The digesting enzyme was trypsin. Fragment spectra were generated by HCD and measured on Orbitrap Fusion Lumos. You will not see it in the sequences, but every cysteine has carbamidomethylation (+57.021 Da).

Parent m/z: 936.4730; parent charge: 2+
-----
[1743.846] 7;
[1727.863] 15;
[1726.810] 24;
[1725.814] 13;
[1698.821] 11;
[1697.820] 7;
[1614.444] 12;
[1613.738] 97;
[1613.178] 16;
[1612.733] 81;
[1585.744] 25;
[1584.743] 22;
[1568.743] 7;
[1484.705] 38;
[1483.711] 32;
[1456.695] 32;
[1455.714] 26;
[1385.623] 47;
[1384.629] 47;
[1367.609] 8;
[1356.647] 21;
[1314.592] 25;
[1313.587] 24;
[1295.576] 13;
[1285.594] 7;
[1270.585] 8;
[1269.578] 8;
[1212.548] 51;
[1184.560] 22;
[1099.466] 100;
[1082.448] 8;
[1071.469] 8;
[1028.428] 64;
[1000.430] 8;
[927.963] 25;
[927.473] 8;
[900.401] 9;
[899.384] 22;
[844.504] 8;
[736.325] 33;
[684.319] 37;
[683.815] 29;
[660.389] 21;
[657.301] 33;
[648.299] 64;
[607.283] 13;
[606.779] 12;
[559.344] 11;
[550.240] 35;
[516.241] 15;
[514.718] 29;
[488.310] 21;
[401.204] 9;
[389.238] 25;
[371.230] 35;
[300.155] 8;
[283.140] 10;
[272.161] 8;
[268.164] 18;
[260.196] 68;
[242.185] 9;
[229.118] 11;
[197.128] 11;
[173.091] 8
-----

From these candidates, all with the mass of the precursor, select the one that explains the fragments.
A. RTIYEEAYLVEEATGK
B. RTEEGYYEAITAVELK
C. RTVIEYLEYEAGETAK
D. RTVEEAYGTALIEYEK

B, namely RTEEGYYEAITAVELK. b and y ions matched: 1 for A, 21 for B, 1 for C and 1 for D.

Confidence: secure, 99%
Assigned peaks:
b9 1099.47
b14 isotope 1613.74
b14 1612.73
y2 260.20
b11-H2O++ 648.30
b8 1028.43
b10 1212.55
b12 isotope 1385.62
b12 1384.63
b13 isotope 1484.71
b12-H2O++ isotope 684.32
b9++ 550.24
y3-H2O 371.23
b11++ 657.30
b6 736.33
b13 1483.71
b8++ 514.72
b12-H2O++ 683.82
a13 1455.71
a14 isotope 1585.74
parent-NH3++ 927.96
y3 389.24
b11 isotope 1314.59
b11 1313.59
b15 isotope 1726.81
a10 1184.56
a14 1584.74
b7 899.38
y4 488.31
y6 660.39
b4 516.24
b10++ isotope 607.28
b15 1725.81
b11-H2O 1295.58
b10++ 606.78
y5 559.34
VE internal 229.12
y15-NH3 1698.82
y2-H2O 242.19
TAVE internal 401.20
parent-H2O++ 927.47
b9-NH3 1082.45
b12-NH3 1367.61
AVE internal 300.16
TA internal 173.09
a9 1071.47
y8 844.50
TAV internal 272.16
a8 1000.43
a11 1285.59
y15-H2O 1697.82